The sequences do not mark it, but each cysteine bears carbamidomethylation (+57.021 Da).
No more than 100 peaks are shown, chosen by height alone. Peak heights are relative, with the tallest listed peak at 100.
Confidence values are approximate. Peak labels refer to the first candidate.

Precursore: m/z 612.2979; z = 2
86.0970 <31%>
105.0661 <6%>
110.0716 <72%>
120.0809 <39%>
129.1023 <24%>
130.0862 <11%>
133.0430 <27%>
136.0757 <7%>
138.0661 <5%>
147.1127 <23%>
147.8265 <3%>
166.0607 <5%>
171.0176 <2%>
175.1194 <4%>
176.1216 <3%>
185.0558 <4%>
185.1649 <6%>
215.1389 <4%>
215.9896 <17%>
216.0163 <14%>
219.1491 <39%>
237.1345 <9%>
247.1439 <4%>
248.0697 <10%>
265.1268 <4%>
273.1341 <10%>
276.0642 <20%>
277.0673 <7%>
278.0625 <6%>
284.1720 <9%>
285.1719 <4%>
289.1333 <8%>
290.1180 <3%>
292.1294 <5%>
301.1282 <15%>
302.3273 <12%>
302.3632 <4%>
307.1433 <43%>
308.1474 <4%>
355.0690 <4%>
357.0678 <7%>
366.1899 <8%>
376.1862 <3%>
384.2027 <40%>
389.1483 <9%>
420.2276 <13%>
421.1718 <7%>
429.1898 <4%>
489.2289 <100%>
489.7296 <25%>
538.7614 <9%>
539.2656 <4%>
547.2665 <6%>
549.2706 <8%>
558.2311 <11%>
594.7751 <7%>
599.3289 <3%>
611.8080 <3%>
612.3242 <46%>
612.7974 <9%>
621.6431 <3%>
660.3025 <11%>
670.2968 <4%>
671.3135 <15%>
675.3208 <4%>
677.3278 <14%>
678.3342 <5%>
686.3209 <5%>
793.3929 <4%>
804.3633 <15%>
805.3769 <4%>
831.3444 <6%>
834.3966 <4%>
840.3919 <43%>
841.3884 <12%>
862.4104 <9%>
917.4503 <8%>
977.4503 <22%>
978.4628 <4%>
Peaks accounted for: y1 (147.1127); y2 (307.1433); y3 (420.2276); y4 (549.2706); y5 (677.3278); y6 (840.3919); y7 (977.4503); y7 2+ (489.2289); y8 2+ (538.7614); b2 (247.1439); b3 (384.2027); b4 (547.2665); b5 (675.3208); b6 (804.3633); b7 (917.4503); y1-H2O (129.1023); y1-NH3 (130.0862); y2-H2O (289.1333); y2-NH3 (290.1180); y5-NH3 (660.3025); b3-H2O (366.1899); a2 (219.1491); internal VH (237.1345); internal HY-CO (273.1341); internal YQ (292.1294); internal HY (301.1282); internal YQE (421.1718); internal HYQ (429.1898); internal HYQE (558.2311); immonium L/I (86.0970); immonium H (110.0716); immonium F (120.0809); immonium C(cam) (133.0430); immonium Y (136.0757); y2 isotope (308.1474); y7 2+ isotope (489.7296); y8 2+ isotope (539.2656); y5 isotope (678.3342); y6 isotope (841.3884)
Shortlist:
* FVHYQEICK - very strong
Precursor error: +0.6 ppm
Bond coverage: 8 of 8
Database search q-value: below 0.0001
From protein: Dynamin GTPase (QR46_4229, A0A132NNZ5)
Position in protein: 108-116
Organism: Giardia duodenalis
Precursor neutral mass: 1222.581 Da

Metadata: The biological source of the sample is Giardia duodenalis assemblage B. Conditions of this sample: strain: WBC6; material: trophozoites; genotype: wild type (untransfected); medium: modified TYI-S-33. Proteins were subjected to digestion with trypsin. Acquisition: HCD on Q Exactive HF.